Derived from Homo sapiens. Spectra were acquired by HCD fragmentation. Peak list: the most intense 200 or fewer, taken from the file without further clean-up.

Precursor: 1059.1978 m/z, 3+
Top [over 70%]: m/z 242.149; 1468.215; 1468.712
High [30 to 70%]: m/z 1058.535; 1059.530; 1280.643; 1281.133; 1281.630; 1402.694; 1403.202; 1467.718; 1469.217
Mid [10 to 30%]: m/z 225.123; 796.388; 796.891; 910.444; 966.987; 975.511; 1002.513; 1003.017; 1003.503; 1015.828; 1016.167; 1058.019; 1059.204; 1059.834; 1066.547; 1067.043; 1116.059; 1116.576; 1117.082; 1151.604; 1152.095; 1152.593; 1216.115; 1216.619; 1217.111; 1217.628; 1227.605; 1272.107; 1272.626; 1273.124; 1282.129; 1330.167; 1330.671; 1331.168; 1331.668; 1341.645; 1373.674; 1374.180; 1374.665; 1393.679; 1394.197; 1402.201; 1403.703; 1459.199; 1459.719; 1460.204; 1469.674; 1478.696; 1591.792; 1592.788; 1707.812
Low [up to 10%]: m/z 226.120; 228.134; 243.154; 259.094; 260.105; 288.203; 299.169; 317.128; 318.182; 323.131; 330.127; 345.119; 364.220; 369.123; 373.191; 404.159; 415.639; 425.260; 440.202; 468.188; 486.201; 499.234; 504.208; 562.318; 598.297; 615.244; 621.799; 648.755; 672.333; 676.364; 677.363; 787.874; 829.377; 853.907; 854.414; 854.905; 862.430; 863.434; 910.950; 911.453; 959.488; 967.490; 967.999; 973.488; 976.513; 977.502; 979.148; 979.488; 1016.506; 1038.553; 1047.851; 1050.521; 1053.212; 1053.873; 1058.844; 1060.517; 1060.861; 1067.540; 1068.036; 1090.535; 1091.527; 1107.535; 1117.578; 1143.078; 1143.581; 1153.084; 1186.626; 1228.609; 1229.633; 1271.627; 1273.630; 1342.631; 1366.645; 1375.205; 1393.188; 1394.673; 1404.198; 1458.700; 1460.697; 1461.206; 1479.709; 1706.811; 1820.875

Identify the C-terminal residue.
Arginine, symbol R.

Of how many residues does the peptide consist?
A total of 28 residues.

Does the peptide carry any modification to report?
No, none to report.

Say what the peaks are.
m/z 225.123: b(2)-NH3
m/z 228.134: int. VQ
m/z 242.149: b(2)
m/z 243.154: b(2)+i
m/z 259.094: int. EE
m/z 260.105: int. QM
m/z 288.203: y(2)
m/z 299.169: int. AVQ
m/z 317.128: int. QMG
m/z 330.127: int. EEA
m/z 373.191: b(3)
m/z 404.159: int. QMGS
m/z 425.260: y(3)
m/z 499.234: b(5)-H2O
m/z 562.318: y(4)
m/z 598.297: b(6)-H2O
m/z 676.364: y(5)
m/z 677.363: y(5)+i
m/z 787.874: y(13)-NH3²⁺
m/z 796.388: y(13)²⁺
m/z 796.891: y(13)²⁺+i
m/z 853.907: y(14)²⁺
m/z 854.414: y(14)²⁺+i
m/z 862.430: y(7)
m/z 863.434: y(7)+i
m/z 910.444: y(15)²⁺
m/z 910.950: y(15)²⁺+i
m/z 911.453: y(15)²⁺+2i
m/z 966.987: y(16)²⁺
m/z 967.490: y(16)²⁺+i
m/z 967.999: y(16)²⁺+2i
m/z 975.511: y(8)
m/z 976.513: y(8)+i
m/z 1002.513: y(17)²⁺
m/z 1003.017: y(17)²⁺+i
m/z 1053.212: p-H2O³⁺
m/z 1066.547: y(18)²⁺
m/z 1067.043: y(18)²⁺+i
m/z 1067.540: y(18)²⁺+2i
m/z 1068.036: y(18)²⁺+3i
m/z 1090.535: y(9)
m/z 1116.059: y(19)²⁺
m/z 1143.078: y(20)-NH3²⁺
m/z 1143.581: y(20)-NH3²⁺+i
m/z 1151.604: y(20)²⁺
m/z 1152.095: y(20)²⁺+i
m/z 1152.593: y(20)²⁺+2i
m/z 1216.115: y(21)²⁺
m/z 1216.619: y(21)²⁺+i
m/z 1217.111: y(21)²⁺+2i
m/z 1227.605: y(10)
m/z 1228.609: y(10)+i
m/z 1271.627: y(22)-H2O²⁺
m/z 1272.107: y(22)-NH3²⁺
m/z 1280.643: y(22)²⁺
m/z 1330.167: y(23)²⁺
m/z 1330.671: y(23)²⁺+i
m/z 1331.168: y(23)²⁺+2i
m/z 1331.668: y(23)²⁺+3i
m/z 1341.645: y(11)
m/z 1373.674: y(24)²⁺
m/z 1374.180: y(24)²⁺+i
m/z 1393.188: y(25)-H2O²⁺
m/z 1393.679: y(25)-NH3²⁺
m/z 1402.201: y(25)²⁺
m/z 1402.694: y(25)²⁺+i
m/z 1403.202: y(25)²⁺+2i
m/z 1403.703: y(25)²⁺+3i
m/z 1458.700: y(26)-H2O²⁺
m/z 1459.199: y(26)-NH3²⁺
m/z 1467.718: y(26)²⁺
m/z 1468.215: y(26)²⁺+i
m/z 1468.712: y(26)²⁺+2i
m/z 1469.217: y(26)²⁺+3i
m/z 1478.696: y(12)
m/z 1479.709: y(12)+i
m/z 1591.792: y(13)
m/z 1592.788: y(13)+i
m/z 1706.811: y(14)
m/z 1707.812: y(14)+i

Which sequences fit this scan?
IQMGSVEEAVQALIDLHNHDLGENHHLR
Confidence in the match: 0.99
Other contenders: nothing close

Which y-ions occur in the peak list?
y2, y3, y4, y5, y7, y8, y9, y10, y11, y12, y13, y14, y15, y16, y17, y18, y19, y20, y21, y22, y23, y24, y25 and y26.